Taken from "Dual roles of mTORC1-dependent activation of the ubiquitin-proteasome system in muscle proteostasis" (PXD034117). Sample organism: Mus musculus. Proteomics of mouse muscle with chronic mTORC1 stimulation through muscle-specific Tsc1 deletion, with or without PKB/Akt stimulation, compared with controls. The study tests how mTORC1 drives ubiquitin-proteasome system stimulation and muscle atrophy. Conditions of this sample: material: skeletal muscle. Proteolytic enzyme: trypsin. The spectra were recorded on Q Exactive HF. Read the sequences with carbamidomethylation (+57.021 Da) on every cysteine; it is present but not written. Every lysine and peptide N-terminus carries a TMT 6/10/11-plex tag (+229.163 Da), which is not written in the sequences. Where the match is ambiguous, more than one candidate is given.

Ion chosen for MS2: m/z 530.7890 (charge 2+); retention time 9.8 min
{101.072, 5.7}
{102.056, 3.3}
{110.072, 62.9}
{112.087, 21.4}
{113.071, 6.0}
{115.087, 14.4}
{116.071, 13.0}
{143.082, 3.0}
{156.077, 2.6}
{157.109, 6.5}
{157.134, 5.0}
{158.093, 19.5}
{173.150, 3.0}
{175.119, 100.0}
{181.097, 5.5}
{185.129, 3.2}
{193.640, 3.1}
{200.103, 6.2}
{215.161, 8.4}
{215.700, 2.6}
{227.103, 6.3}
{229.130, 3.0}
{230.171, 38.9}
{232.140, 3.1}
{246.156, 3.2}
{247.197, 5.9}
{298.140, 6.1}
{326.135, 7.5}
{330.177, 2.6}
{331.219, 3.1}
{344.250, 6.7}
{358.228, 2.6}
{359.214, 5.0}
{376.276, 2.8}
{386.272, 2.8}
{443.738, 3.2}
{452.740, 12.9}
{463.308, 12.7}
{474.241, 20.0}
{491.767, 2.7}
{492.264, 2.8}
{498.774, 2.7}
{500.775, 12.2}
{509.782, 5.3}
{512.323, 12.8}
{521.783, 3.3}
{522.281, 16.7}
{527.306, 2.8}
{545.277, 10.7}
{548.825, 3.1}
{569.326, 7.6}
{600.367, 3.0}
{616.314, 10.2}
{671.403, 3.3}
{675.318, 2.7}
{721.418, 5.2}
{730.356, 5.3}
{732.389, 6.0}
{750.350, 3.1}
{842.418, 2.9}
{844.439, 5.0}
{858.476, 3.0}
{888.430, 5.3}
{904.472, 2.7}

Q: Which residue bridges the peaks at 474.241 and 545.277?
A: The gap comes to 71.036. The residue that fits is alanine (A), residue mass 71.037.

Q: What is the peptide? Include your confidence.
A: EDAANRR
Reliability: confident, 99%

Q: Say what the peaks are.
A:
mz,ion
175.119,y1
230.171,tag ion
112.087,imm(R-NH3)
474.241,b2
158.093,y1-NH3
522.281,precursor-NH3^2+
545.277,b3
616.314,b4
157.109,y1-H2O
730.356,b5
359.214,b1
102.056,imm(E)
521.783,precursor-H2O^2+
443.738,b6^2+
331.219,y2

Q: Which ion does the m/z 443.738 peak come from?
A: m/z 443.738, ion b6^2+, the first 6 residues (EDAANR), charge 2+.